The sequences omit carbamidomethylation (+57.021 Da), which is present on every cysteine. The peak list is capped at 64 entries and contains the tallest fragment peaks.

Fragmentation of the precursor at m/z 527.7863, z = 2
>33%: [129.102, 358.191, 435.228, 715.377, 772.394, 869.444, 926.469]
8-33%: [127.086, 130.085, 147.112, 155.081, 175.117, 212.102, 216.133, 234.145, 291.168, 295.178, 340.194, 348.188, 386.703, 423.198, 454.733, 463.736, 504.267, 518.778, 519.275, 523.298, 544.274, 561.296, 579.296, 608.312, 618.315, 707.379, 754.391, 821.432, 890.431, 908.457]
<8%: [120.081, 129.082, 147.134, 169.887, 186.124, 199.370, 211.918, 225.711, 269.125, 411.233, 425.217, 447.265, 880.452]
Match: KGPGPGGGVGGSK, 0.99
Mass error: +1.3 ppm; Intensity explained: 88%; Backbone bonds with an ion: 11 of 12; Source protein: Arf-GAP domain and FG repeat-containing protein 2 (Agfg2, Q80WC7); Position in protein: 7-19
Peaks accounted for: y12 (926.47), y1-H2O (129.10), y10 (772.39), y9 (715.38), y9²⁺ (358.19), y11²⁺ (435.23), y11 (869.44), y8 (618.32), y1 (147.11), parent-NH3²⁺ (519.28), b12 (908.46), y7 (561.30), y4 (348.19), y1-NH3 (130.09), parent-H2O²⁺ (518.78), int. GP (155.08), b11 (821.43), int. GP-CO (127.09), y2 (234.15), b4 (340.19), y12²⁺ (463.74), b12-H2O (890.43), b8 (608.31), y2-H2O (216.13), y10-H2O (754.39), y7-NH3 (544.27), int. PGPGGG (423.20), b12²⁺ (454.73), int. GPG (212.10), y3 (291.17), y10²⁺ (386.70), b9 (707.38), b2 (186.12), int. PGGGVG (425.22), int. GPGG (269.13)

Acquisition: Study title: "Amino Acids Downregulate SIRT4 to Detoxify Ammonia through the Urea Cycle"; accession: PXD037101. Species: Mus musculus. The sample: material: liver; extract: carbamyl-lysine peptide immunoenrichment. The proteins underwent trypsin digestion. How were the spectra acquired? On Orbitrap Fusion Lumos, using HCD.